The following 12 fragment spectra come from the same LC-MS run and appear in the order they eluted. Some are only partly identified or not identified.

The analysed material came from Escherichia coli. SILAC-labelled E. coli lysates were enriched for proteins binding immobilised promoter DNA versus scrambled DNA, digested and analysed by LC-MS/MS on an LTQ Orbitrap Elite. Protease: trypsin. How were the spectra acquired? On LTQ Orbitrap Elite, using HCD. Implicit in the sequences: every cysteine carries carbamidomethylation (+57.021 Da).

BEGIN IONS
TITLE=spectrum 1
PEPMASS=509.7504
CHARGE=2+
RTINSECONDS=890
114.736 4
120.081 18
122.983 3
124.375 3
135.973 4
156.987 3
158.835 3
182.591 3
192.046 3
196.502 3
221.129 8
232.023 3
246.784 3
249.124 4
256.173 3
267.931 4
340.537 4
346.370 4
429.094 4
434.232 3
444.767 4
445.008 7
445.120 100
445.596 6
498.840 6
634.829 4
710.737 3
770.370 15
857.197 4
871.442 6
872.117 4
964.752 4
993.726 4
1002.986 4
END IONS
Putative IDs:
1. FTDVNGETK[+8.0142] (0.25)
Assigned peaks: {"y2": 256.17, "y7": 770.37, "y8": 871.44, "b2": 249.12, "a2": 221.13, "immonium F": 120.08}

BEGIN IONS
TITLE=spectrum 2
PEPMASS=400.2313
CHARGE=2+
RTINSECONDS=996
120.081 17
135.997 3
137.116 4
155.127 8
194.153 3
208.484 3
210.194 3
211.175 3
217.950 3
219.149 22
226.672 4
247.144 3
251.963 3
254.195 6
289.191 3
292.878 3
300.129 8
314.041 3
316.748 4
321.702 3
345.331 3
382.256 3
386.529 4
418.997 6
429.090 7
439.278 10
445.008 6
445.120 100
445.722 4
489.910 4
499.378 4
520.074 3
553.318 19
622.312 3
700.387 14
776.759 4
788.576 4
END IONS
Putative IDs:
1. VFNGGAVK[+8.0142] (0.99)
Assigned peaks: {"y1": 155.13, "y2": 254.20, "y4": 382.26, "y5": 439.28, "y6": 553.32, "y7": 700.39, "b2": 247.14, "y1-18": 137.12, "a2": 219.15, "internal NGGA": 300.13, "immonium F": 120.08}

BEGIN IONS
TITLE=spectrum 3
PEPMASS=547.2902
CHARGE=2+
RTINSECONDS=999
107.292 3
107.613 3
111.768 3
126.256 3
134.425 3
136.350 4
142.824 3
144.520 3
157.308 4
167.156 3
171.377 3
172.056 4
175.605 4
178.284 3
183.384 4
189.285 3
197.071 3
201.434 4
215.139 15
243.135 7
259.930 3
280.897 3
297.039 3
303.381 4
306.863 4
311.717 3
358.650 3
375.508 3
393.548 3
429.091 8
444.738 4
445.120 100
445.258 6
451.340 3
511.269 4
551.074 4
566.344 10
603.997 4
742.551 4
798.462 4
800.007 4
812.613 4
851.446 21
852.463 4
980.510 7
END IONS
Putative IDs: none found

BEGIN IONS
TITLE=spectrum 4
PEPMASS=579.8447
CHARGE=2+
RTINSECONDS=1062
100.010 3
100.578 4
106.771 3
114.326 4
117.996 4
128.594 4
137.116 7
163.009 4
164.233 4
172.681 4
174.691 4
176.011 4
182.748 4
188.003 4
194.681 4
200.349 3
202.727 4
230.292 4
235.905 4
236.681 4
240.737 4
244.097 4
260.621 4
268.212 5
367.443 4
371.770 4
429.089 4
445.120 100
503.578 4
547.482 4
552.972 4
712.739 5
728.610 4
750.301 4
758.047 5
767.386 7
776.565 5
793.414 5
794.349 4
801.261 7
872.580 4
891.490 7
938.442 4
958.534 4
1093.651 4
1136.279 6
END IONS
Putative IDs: none found

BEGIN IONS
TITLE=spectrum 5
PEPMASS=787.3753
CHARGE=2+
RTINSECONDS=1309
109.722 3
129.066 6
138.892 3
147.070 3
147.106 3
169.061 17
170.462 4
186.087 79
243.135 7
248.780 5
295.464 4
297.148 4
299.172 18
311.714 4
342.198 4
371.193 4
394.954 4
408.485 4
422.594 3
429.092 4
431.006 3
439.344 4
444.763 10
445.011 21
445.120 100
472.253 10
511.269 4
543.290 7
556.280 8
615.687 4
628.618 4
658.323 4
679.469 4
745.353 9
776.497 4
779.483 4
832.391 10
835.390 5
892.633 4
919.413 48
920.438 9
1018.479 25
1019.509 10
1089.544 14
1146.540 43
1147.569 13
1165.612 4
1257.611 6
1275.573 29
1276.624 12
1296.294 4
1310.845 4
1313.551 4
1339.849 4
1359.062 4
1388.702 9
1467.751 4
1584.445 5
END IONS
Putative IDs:
1. GQIEGAVSSSDASTEK[+8.0142] (0.99)
Assigned peaks: {"y4": 472.25, "y5": 543.29, "y6": 658.32, "y7": 745.35, "y8": 832.39, "y9": 919.41, "y10": 1018.48, "y12": 1146.54, "y13": 1275.57, "b2": 186.09, "b3": 299.17, "b6": 556.28, "b2-17": 169.06, "internal GA": 129.07, "internal IE": 243.14, "internal QIE": 371.19}

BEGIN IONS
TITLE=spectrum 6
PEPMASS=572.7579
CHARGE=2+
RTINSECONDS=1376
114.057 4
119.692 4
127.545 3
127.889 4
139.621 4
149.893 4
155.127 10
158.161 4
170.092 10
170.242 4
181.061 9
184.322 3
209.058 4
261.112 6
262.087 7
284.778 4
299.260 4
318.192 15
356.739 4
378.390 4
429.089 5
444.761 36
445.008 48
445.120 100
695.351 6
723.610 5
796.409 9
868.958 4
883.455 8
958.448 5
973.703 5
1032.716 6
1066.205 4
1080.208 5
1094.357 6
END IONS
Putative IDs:
1. NM[+15.9949]STYVDYK[+8.0142] (0.70)
Assigned peaks: {"y1": 155.13, "y2": 318.19, "y5": 695.35, "y6": 796.41, "b2": 262.09}

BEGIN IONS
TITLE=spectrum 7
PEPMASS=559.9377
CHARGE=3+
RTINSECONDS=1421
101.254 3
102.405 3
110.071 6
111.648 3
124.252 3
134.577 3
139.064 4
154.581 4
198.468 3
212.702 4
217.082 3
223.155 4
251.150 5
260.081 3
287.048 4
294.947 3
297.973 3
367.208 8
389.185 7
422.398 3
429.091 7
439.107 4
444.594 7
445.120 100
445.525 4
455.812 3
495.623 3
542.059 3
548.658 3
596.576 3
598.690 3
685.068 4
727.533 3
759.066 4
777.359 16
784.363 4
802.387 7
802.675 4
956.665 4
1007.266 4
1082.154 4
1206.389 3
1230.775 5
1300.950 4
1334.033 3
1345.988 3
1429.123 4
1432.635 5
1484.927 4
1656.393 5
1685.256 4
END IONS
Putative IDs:
1. HLFTSESVSEGHPDK[+8.0142] (0.50)
Assigned peaks: {"y3": 367.21, "y7": 777.36, "y7^2+": 389.19, "b2": 251.15, "b7": 802.39, "b7-18": 784.36, "a2": 223.16, "immonium H": 110.07}

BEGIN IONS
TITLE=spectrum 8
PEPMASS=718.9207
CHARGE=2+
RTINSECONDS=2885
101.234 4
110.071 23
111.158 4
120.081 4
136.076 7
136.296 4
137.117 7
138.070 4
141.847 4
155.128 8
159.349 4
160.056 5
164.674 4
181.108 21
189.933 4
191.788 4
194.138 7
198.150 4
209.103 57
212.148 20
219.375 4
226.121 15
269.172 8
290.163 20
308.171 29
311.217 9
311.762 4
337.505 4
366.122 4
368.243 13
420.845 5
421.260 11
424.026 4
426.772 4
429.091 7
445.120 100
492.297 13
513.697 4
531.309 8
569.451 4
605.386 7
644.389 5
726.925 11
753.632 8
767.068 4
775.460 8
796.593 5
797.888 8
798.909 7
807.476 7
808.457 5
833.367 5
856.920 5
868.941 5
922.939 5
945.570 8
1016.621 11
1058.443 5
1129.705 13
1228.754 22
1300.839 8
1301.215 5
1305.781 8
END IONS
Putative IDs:
1. HAVIALTSIYGVGK[+8.0142] (0.99)
Assigned peaks: {"y1": 155.13, "y2": 212.15, "y3": 311.22, "y4": 368.24, "y5": 531.31, "y6": 644.39, "y9": 945.57, "y12": 1228.75, "b2": 209.10, "b3": 308.17, "b4": 421.26, "b5": 492.30, "b6": 605.39, "y1-18": 137.12, "y2-18": 194.14, "b3-18": 290.16, "b8-18": 775.46, "a2": 181.11, "immonium H": 110.07, "immonium Y": 136.08}

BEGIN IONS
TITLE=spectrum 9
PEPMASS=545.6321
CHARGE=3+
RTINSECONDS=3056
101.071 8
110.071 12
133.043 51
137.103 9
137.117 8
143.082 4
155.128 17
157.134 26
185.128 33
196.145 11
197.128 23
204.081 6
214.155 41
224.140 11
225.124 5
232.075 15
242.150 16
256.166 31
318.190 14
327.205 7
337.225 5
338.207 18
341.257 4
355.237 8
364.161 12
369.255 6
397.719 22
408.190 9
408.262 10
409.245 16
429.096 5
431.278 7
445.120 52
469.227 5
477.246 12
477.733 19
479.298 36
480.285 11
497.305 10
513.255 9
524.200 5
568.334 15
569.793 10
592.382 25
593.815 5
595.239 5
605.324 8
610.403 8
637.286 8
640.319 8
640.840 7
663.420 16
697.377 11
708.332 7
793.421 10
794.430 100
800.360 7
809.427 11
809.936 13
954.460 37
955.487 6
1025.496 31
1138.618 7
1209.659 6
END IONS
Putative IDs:
1. QLLAALACPEHLYK[+8.0142] (0.99)
Assigned peaks: {"y1": 155.13, "y2": 318.19, "y3": 431.28, "y4": 568.33, "y5": 697.38, "y6": 794.43, "y6^2+": 397.72, "y7": 954.46, "y7^2+": 477.73, "y8": 1025.50, "y8^2+": 513.26, "y9^2+": 569.79, "y10^2+": 605.32, "y11^2+": 640.84, "b2": 242.15, "b3": 355.24, "b5": 497.31, "b6": 610.40, "y1-18": 137.12, "y7-17^2+": 469.23, "b2-18": 224.14, "b2-17": 225.12, "b3-18": 337.23, "b3-17": 338.21, "b4-18": 408.26, "b4-17": 409.25, "b5-18": 479.30, "b5-17": 480.29, "b6-18": 592.38, "b7-18": 663.42, "b11-18^2+": 593.82, "a1": 101.07, "a2": 214.16, "internal AA": 143.08, "internal LA-28": 157.13, "internal LA": 185.13, "internal AC-28": 204.08, "internal AC": 232.08, "internal LAA": 256.17, "internal AALA": 327.21, "internal PEH": 364.16, "internal PEHL": 477.25, "immonium H": 110.07, "immonium C(cam)": 133.04}

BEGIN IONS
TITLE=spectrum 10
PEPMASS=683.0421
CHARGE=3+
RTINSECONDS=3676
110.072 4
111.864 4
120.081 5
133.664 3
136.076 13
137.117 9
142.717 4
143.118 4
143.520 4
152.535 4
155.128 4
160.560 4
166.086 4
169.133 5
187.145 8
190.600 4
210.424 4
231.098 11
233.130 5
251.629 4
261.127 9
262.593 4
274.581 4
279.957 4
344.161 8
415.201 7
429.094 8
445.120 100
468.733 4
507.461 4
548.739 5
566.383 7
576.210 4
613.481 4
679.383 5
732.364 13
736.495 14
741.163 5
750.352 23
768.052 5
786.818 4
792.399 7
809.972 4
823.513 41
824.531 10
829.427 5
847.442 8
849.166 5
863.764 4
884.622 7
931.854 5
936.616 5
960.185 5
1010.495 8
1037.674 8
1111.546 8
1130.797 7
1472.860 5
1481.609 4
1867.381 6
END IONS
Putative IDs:
1. K[+8.0142]YDFSTPYTISGIQALVK[+8.0142] (0.80)
Assigned peaks: {"y1": 155.13, "y5": 566.38, "y7": 736.50, "y8": 823.51, "b3": 415.20, "b6": 750.35, "y1-18": 137.12, "b13-18^2+": 732.36, "immonium F": 120.08, "immonium Y": 136.08}

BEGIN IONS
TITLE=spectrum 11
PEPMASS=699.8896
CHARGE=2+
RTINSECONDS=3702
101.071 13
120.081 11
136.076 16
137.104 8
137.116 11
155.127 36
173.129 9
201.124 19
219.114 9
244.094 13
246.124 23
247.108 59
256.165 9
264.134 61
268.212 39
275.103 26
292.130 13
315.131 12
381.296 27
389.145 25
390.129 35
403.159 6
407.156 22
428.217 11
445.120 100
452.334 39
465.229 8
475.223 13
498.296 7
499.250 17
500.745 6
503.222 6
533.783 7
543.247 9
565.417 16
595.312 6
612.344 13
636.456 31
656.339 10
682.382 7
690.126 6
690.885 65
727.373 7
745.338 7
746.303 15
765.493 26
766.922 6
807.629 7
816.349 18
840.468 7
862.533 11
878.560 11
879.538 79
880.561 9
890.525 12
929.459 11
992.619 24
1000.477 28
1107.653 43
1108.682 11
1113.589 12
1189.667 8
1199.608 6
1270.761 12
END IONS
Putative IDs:
1. QYDINEAIALLK[+8.0142] (0.99)
Assigned peaks: {"y1": 155.13, "y2": 268.21, "y3": 381.30, "y4": 452.33, "y5": 565.42, "y6": 636.46, "y7": 765.49, "y8": 879.54, "y9": 992.62, "y10": 1107.65, "b2": 292.13, "b3": 407.16, "y1-18": 137.12, "b2-17": 275.10, "b3-18": 389.15, "b3-17": 390.13, "b6-17": 746.30, "b7-18": 816.35, "b9-18": 1000.48, "a1": 101.07, "a2": 264.13, "p-18^2+": 690.89, "internal NE": 244.09, "internal AIA": 256.17, "internal NEA": 315.13, "internal INEA": 428.22, "immonium Y": 136.08}

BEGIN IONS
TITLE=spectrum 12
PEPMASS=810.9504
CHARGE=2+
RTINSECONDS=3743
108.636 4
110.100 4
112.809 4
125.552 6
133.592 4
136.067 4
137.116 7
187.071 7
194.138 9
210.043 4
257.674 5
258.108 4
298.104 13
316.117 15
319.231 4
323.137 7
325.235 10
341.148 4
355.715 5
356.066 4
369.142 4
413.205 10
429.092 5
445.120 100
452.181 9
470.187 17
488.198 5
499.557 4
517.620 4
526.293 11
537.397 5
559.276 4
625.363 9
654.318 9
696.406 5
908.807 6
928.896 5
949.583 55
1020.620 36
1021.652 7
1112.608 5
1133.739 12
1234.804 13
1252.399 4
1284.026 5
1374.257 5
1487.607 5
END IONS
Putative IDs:
1. EGEATLAPSLDLVGK[+8.0142]I (0.90)
Assigned peaks: {"y3": 325.24, "y9": 949.58, "y10": 1020.62, "b2": 187.07, "b3": 316.12, "b5": 488.20, "b3-18": 298.10, "b4-18": 369.14, "b5-18": 470.19, "b7-18": 654.32, "internal GEA": 258.11, "internal PSLD": 413.21}